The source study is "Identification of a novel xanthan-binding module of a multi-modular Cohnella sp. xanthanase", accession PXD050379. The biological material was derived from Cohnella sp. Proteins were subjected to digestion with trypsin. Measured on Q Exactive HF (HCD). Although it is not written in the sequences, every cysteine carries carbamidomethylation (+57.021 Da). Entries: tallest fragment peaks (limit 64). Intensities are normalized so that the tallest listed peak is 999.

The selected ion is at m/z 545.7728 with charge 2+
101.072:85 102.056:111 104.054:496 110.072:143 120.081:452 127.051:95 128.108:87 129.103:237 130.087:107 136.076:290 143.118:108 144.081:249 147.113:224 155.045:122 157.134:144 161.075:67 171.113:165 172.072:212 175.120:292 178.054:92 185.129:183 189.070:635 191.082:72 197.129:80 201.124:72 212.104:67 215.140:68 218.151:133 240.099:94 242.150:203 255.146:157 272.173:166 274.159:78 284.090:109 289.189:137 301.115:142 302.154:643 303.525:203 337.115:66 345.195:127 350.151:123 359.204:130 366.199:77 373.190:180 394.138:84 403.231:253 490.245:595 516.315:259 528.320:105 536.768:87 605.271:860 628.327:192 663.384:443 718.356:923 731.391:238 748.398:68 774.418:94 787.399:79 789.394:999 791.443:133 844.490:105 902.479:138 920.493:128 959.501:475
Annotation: 175.120 is y1 | 272.173 is y2 | 359.204 is y3 | 490.245 is y4 | 605.271 is y5 | 718.356 is y6 | 789.394 is y7 | 902.479 is y8 | 959.501 is y9 | 189.070 is b2 | 302.154 is b3 | 373.190 is b4 | 255.146 is y2-NH3 | 161.075 is a2 | 274.159 is a3 | 345.195 is a4 | 536.768 is parent-H2O 2+ | 143.118 is int GL-CO | 157.134 is int LA-CO | 171.113 is int GL | 185.129 is int LA | 242.150 is int GLA | 104.054 is M immonium
Candidate: MGLALDMSPR, 99%
Mods: none
Theoretical neutral mass: 1089.5311 Da
Explained intensity: 56%
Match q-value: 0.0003
Precursor neutral mass: 1089.531 Da
Residues the ladder does not order: none